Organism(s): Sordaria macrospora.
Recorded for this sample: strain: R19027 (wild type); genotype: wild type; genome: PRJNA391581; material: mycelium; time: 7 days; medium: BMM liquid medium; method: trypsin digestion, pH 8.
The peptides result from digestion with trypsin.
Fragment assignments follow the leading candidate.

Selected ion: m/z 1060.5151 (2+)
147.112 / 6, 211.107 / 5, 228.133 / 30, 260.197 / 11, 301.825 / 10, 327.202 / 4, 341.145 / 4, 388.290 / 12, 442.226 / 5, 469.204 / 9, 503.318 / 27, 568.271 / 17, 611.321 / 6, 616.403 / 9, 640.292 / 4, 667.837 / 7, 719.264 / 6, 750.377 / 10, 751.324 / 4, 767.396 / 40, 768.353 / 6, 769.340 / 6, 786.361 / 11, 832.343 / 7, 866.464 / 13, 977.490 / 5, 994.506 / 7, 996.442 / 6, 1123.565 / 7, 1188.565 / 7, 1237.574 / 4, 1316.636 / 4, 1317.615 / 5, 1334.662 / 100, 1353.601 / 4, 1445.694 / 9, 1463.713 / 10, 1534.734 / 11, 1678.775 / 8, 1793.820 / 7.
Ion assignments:
147.112: y(1)
211.107: b(2)-NH3
228.133: b(2)
260.197: y(2)
327.202: b(3)
341.145: int. EPN
388.290: y(3)
442.226: b(4)
469.204: int. PNEQ
503.318: y(4)
568.271: b(6)-H2O
616.403: y(5)
640.292: b(7)-NH3
667.837: y(11)(2+)
719.264: int. PNEQVC(+47.98)
767.396: y(6)
768.353: b(8)-H2O
769.340: b(8)-NH3
786.361: b(8)
866.464: y(7)
977.490: y(8)-NH3
1123.565: y(9)
1334.662: y(11)
1445.694: y(12)-H2O
1463.713: y(12)
1534.734: y(13)
1793.820: y(16)
Peptide matches:
1) LNVDGSAEPNEQVC(+47.98)LDKIK, 90%
Error: +2.5 ppm
Cleavages seen: 14 of 18
From protein: HPt domain-containing protein (SMACR_06235, A0A8S8ZMH7)
Location: 111-129
Neutral mass: 2119.016 Da